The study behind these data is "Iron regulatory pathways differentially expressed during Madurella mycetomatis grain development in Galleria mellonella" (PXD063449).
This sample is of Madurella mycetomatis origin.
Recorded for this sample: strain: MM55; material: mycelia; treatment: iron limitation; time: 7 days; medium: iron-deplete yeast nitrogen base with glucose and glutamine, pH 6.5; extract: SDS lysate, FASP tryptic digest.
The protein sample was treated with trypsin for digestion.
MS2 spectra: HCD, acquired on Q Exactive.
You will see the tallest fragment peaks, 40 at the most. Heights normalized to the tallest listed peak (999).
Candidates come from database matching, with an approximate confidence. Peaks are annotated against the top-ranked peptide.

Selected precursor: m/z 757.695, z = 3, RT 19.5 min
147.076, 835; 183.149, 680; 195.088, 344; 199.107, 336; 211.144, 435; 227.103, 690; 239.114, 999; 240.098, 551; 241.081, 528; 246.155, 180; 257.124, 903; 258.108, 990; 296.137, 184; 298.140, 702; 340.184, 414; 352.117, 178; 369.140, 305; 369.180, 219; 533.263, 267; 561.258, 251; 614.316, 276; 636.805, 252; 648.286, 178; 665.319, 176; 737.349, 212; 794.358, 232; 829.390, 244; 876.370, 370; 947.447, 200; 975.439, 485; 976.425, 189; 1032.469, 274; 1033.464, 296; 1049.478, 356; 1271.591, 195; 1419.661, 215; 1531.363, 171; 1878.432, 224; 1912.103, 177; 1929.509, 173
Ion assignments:
m/z 147.076: y1 +Q
m/z 614.316: y5
m/z 239.114: b2 +TH
m/z 296.137: b3 +G
m/z 561.258: b6 +AGH
m/z 648.286: b7 +S
m/z 876.370: b9 +NN
m/z 975.439: b10 +V
m/z 1032.469: b11 +G
m/z 829.390: b17(2+)
m/z 257.124: y2-18
m/z 258.108: y2-17
m/z 1271.591: b13-18
m/z 533.263: a6
m/z 947.447: a10
m/z 298.140: PEA internal
m/z 369.180: PEAA internal
m/z 1033.464: b11 iso1
Best hit: THGAGHSNNVGKEPEAAPIEQQ [very likely, 90%]
Bond coverage: 9 of 21
Source protein: Catalase-peroxidase (katG, A0A175WC99)
Protein positions: 284-305
Specificity: one end was not made by the enzyme
Residues the ladder does not order: T1-H2, A4-H6, K12-A17, P18-Q21